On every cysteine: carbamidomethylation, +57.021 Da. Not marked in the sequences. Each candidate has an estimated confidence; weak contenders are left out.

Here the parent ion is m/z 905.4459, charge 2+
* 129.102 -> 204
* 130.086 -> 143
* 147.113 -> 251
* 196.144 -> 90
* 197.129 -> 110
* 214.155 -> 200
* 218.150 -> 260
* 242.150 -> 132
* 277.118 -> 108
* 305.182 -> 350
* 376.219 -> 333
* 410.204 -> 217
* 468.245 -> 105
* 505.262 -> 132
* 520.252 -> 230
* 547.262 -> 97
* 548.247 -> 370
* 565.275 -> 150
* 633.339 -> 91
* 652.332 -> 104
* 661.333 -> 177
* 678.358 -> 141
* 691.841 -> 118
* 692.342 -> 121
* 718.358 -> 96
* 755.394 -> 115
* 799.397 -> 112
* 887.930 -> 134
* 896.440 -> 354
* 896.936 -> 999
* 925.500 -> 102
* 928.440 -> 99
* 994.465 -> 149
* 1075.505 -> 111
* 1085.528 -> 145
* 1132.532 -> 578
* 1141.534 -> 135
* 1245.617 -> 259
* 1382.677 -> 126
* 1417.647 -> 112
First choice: QLADHLGFEFFEASAK, very strong
Theoretical neutral mass: 1808.8733 Da
Precursor error: +2.2 ppm
Matched intensity: 86%
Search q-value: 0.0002
Protein: Ras-related protein Rab-3A (Rab3a, P63011)
Position in protein: 152-167
Precursor neutral mass: 1808.877 Da
Order taken from the database: Q1-L2, A3-D4
Explained peaks: 147.113: y1, 218.150: y2, 305.182: y3, 376.219: y4, 505.262: y5, 652.332: y6, 799.397: y7, 928.440: y8, 1075.505: y9, 1132.532: y10, 1245.617: y11, 1382.677: y12, 691.841: y12(2+), 242.150: b2, 565.275: b5, 678.358: b6, 129.102: y1-H2O, 130.086: y1-NH3, 410.204: b4-H2O, 547.262: b5-H2O, 548.247: b5-NH3, 661.333: b6-NH3, 718.358: b7-NH3, 994.465: b9-NH3, 1141.534: b10-NH3, 1417.647: b12-NH3, 214.155: a2, 896.440: parent-H2O(2+), 896.936: parent-NH3(2+), 277.118: internal FE, 692.342: y12(2+) 13C

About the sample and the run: The origin of the sample is Mus musculus. Sample conditions: material: brain tryptic digest; dose: 500 ng peptide injected. Protease used: trypsin. The spectra come from Q Exactive, and fragmentation was by HCD.